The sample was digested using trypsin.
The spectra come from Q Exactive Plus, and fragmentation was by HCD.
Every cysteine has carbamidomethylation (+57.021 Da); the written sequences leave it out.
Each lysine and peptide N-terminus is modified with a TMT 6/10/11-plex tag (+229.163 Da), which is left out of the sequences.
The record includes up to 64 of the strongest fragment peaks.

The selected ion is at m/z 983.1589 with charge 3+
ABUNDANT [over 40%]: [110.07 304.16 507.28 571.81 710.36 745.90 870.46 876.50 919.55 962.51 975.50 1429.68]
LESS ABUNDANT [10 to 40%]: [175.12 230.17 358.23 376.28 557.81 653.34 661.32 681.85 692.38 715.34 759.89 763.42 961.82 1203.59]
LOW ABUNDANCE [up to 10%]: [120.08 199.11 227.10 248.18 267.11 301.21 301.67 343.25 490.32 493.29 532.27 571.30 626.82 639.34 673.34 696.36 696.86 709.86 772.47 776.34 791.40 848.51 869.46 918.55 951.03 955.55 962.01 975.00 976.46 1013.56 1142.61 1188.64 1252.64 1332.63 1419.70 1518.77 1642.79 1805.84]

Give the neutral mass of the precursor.
2946.455 Da, obtained as 3 × (m/z − 1.00728).

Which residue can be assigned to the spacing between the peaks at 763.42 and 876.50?
Subtraction gives 113.08, which matches the residue mass of leucine or isoleucine (L/I) (113.08).

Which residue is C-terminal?
R = arginine.

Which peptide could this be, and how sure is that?
AYLDALHEYGGVPEGGLSLDELDER 99%

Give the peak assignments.
571.81 (b8++); 710.36 (b11++); 1429.68 (y13); 507.28 (b7++); 110.07 (imm. H); 876.50 (b6); 304.16 (y2); 759.89 (b12++); 653.34 (b9++); 681.85 (b10++); 692.38 (b4); 763.42 (b5); 715.34 (y13++); 230.17 (tag ion); 661.32 (y5); 1203.59 (y11); 175.12 (y1); 976.46 (y8); 267.11 (internal-HE); 227.10 (internal-PE); 1642.79 (y16); 1518.77 (b12); 1142.61 (b8); 1805.84 (y17); 1013.56 (b7); 776.34 (y6); 1332.63 (y12); 848.51 (a6); 199.11 (internal-PE-CO); 532.27 (y4); 301.21 (b1); 1419.70 (b11)

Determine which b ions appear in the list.
b1, b4, b5, b6, b7, b8, b9, b10, b11 and b12.